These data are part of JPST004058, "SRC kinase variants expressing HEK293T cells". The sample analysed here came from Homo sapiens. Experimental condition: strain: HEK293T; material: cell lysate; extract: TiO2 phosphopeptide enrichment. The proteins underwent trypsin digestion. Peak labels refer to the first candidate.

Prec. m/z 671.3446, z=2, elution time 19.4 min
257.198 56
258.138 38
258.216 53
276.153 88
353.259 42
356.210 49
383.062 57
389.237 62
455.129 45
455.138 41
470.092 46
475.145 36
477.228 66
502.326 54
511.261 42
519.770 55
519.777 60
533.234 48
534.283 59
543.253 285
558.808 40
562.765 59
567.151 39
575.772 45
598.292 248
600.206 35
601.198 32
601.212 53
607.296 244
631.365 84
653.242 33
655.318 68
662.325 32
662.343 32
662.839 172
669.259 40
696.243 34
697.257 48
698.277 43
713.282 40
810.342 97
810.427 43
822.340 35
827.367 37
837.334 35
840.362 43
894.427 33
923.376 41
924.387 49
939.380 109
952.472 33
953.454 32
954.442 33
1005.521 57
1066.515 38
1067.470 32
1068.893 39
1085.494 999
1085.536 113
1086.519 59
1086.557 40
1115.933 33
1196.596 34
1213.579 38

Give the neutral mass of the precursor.
1340.675 Da, i.e. (m/z − 1.00728) × 2.

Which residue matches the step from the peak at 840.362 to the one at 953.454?
They sit 113.092 apart, and that matches leucine or isoleucine (L/I) (residue mass 113.084).

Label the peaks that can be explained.
276.153 y2
389.237 y3
502.326 y4
631.365 y5
1085.494 y8
543.253 y8++
1213.579 y9
607.296 y9++
257.198 b2
840.362 b6
953.454 b7
477.228 b7++
1066.515 b8
598.292 b9++
1067.470 y8-H2O
822.340 b6-H2O
662.343 parent-H2O++
662.839 parent-NH3++
455.129 int. PNY[+79.9663]
600.206 int. NY[+79.9663]EL
697.257 int. PNY[+79.9663]EL
810.342 int. PNY[+79.9663]ELL

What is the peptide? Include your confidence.
KKPNY[+79.9663]ELLEK 99%

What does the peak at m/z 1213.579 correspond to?
The ion at m/z 1213.579 is y9, corresponding to the last 9 residues (KPNYELLEK), charge 1+.